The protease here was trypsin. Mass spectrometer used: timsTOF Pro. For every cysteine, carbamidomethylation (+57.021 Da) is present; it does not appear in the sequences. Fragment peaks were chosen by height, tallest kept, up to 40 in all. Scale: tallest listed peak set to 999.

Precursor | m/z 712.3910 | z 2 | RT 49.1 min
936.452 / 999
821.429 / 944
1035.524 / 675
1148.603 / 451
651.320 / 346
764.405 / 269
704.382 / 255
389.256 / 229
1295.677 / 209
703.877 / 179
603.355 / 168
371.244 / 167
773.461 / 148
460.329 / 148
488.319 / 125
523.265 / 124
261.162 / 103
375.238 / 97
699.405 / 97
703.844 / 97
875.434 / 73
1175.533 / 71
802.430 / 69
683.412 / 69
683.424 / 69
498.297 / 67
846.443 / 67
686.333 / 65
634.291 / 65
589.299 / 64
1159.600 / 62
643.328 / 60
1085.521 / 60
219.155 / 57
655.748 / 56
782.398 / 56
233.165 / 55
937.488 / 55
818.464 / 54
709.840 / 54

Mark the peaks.
523.265 is y4 | 651.320 is y5 +Q | 764.405 is y6 +I | 821.429 is y7 +G | 936.452 is y8 +D | 1035.524 is y9 +V | 1148.603 is y10 +I | 1295.677 is y11 +F | 389.256 is b3 +KFI | 488.319 is b4 +V | 603.355 is b5 +D | 773.461 is b7 +GI | 634.291 is y5-NH3 | 371.244 is b3-H2O | 460.329 is a4 | 703.877 is prec-NH3++ | 233.165 is int(FI-CO) | 261.162 is int(FI) | 704.382 is prec-NH3++ iso1

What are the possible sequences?
KFIVDGIQSNFR
Match confidence: 99%

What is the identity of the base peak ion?
The m/z 936.452 peak is y8, meaning the last 8 residues (DGIQSNFR), charge 1+.

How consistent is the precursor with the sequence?
The computed m/z is 712.3883; the error is therefore +3.9 ppm.

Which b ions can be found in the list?
b3, b4, b5 and b7.

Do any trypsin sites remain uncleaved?
1 in total, after K1.